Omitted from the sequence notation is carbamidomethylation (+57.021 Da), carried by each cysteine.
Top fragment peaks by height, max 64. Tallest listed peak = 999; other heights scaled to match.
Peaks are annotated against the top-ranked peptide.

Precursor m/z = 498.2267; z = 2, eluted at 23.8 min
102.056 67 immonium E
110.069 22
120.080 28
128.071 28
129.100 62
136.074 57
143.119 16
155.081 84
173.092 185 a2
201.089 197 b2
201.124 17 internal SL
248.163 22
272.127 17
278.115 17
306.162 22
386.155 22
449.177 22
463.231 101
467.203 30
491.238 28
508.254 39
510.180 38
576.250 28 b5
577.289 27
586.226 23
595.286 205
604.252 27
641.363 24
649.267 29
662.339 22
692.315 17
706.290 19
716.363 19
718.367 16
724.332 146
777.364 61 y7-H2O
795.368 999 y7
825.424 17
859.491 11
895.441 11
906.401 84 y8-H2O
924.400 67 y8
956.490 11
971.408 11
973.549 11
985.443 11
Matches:
1. AECKSSLNS (prob. 65%)

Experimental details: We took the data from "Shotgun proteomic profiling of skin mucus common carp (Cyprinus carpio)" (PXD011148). Sample species: Cyprinus carpio. The study examines how common carp skin mucus proteins change after exposure to the ciliate parasite Ichthyophthirius multifiliis. Fish were exposed by cohabitation with naturally infected gourami, and their skin mucus was sampled at 1 and 9 days post-exposure, alongside non-exposed controls (3 fish per group). The peptides result from digestion with trypsin. Instrument: TripleTOF 5600.